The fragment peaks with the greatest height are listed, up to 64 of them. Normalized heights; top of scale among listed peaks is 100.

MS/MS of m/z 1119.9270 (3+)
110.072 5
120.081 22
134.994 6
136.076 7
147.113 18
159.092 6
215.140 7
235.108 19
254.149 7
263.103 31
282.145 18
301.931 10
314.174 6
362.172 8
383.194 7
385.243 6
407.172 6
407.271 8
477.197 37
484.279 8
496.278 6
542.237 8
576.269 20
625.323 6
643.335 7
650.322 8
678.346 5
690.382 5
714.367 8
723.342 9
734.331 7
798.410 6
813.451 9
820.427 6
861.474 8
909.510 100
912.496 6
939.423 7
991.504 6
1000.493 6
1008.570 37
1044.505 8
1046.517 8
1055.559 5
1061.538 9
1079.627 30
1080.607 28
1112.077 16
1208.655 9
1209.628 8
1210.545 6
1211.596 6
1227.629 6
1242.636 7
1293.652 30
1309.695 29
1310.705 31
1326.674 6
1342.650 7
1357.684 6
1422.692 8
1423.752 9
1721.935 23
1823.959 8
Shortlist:
- DFVDVFESGVDVLLTPTTLTEAVPYLEFIK, probable
Modifications: none
Theoretical neutral mass: 3356.7319 Da
Matched intensity: 61%
Order not shown by the fragments: D1-F2, E7-S8, G9-D11, V12-L13, L14-T15, P16-L19, P24-E27, F28-I29
Ion assignments:
ion	m/z
y1	147.113
y3	407.271
y7	909.510
y8	1008.570
y9	1079.627
y10	1208.655
y11	1309.695
y15	1721.935
y15^2	861.474
b2	263.103
b3	362.172
b4	477.197
b5	576.269
b6	723.342
b8	939.423
b11	1210.545
b13	1422.692
y8-17^2	496.278
a2	235.108
int(LT)	215.140
int(VDV)	314.174
int(PTTLTE)	643.335
int(PYLEF)	650.322
imm. F	120.081
imm. Y	136.076
y11 13C	1310.705

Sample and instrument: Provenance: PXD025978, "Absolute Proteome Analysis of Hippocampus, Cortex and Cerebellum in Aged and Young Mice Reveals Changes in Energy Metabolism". Sample organism: Mus musculus. The sample: strain: C57BL/10J; extract: SDS lysate, MED FASP LysC and trypsin digest. Digestion enzyme: trypsin. MS/MS on Q Exactive HF, fragmentation by HCD.